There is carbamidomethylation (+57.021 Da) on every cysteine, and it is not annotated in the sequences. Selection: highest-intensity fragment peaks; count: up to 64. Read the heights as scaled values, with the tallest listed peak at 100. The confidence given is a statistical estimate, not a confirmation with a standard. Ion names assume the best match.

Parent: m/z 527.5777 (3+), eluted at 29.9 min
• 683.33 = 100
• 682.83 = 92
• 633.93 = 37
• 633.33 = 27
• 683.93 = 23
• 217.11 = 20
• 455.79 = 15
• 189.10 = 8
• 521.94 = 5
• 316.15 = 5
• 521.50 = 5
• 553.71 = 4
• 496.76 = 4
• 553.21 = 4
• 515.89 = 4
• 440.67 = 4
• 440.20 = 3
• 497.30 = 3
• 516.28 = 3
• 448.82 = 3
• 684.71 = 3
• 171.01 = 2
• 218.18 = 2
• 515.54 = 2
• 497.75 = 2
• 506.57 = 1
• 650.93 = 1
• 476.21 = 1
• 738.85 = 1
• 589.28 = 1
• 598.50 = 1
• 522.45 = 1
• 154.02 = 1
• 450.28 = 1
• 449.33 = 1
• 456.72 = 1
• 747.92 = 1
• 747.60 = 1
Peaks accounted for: 440.20 [y6²⁺], 496.76 [y7²⁺], 553.21 [y8²⁺], 633.33 [y9²⁺], 682.83 [y10²⁺], 455.79 [y10³⁺], 217.11 [b2], 316.15 [b3], 189.10 [a2]
Rank 1: SEVCILHEYM[+15.9949]QR
Conf.: high
Could also be: none
Formula: C66H105N19O22S2
Intensity explained: 45%
Bond coverage: 5 of 11
From protein: Microprocessor complex subunit DGCR8 (DGCR8, Q8WYQ5)
Measured neutral mass: 1579.711 Da
Order taken from the database: S1-E2, H7-R12

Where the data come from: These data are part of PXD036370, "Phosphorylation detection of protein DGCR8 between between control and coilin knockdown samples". The sample was sourced from Homo sapiens. Recorded for this sample: material: DGCR8 protein gel band; genotype: control; extract: in-gel tryptic digest. The peptides come from proteins digested with trypsin. Instrument: Orbitrap Fusion; fragmentation: CID. Fragment m/z values are accurate only to about 0.5.